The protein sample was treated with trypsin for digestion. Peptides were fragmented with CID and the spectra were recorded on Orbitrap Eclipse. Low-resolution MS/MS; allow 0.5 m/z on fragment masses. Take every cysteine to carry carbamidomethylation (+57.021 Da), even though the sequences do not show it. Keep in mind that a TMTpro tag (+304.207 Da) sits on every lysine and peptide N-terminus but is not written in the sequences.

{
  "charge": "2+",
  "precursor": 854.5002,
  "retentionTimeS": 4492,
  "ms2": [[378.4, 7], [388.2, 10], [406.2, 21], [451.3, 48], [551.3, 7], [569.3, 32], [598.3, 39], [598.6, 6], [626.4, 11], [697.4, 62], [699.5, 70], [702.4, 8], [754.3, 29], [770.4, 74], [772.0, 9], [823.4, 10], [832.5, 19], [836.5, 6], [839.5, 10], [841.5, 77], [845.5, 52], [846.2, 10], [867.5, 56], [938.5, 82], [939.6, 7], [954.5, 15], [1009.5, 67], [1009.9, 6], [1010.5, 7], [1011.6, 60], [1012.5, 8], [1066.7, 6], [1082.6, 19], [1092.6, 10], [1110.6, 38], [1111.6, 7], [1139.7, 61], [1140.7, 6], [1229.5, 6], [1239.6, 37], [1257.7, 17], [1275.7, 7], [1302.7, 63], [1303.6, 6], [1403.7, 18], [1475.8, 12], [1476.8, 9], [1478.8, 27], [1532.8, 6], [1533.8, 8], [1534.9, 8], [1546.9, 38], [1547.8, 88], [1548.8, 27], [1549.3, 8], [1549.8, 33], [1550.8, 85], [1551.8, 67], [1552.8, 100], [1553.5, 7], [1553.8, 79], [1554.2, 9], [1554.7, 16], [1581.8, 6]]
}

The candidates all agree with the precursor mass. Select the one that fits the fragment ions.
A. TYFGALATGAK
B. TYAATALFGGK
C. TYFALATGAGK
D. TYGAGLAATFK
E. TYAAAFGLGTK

The answer is TYGAGLAATFK, option D. Matched fragment ions of the b and y series: 6 for A, 6 for B, 6 for C, 20 for D and 6 for E.

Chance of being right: 99%
Ions assigned: 938.5 b7, 841.5 y5, 770.4 y4, 699.5 y3, 1009.5 b8, 1302.7 y10, 697.4 b4, 1139.7 y9, 1011.6 y7, 867.5 b6, 845.5 prec-18(2+), 451.3 y1, 598.3 a3 or y2, 1110.6 b9, 569.3 b2, 754.3 b5, 406.2 b1, 1082.6 y8, 1257.7 b10, 954.5 y6, 626.4 b3, 1092.6 b9-18, 823.4 y5-18, 839.5 a6, 1012.5 y7 isotope, 551.3 b2-18, 1111.6 b9 isotope, 939.6 b7 isotope, 378.4 a1, 1140.7 y9 isotope, 1303.6 y10 isotope